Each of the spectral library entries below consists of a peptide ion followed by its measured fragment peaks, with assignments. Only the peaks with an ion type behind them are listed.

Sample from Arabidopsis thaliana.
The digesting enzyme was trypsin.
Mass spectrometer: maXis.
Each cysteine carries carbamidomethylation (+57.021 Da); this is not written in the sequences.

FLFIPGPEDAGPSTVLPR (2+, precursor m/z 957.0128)
233.17 6 a2
261.16 14 b2
272.17 3 y2
374.24 2 internal-LFI
385.26 4 y3
408.23 69 b3
493.32 22 a4
496.20 2 internal-PGPED
521.31 28 b4
618.36 3 b5
675.39 1 b6
696.86 81 y14^2
753.40 11 y15^2
769.46 2 y7
826.47 4 y8
897.52 6 y9
948.51 2 p-NH3^2
1012.54 3 y10
1238.64 4 y12
1295.66 4 y13
1392.71 100 y14
1505.80 2 y15
1641.86 3 b16
Reliability: 99%

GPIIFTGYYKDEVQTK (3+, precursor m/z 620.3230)
248.16 19 y2
268.16 39 b3
359.19 12 y3-NH3
381.25 11 b4
604.33 23 y5
615.80 19 y10^2
666.33 31 y11^2
733.36 19 b13-H2O^2
739.86 100 y12^2
787.39 22 y13-H2O^2
796.41 65 y13^2
852.95 17 y14^2
853.45 25 y14^2 13C
1010.52 20 y8
Reliability: 99%

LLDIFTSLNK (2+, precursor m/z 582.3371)
261.16 40 y2
342.20 57 b3
374.24 16 y3
376.19 21 internal-DIF
443.26 16 y4-H2O
444.24 22 y4-NH3
461.27 59 y4
562.32 45 y5
709.39 100 y6
822.46 32 y7
937.50 20 y8
Reliability: 99%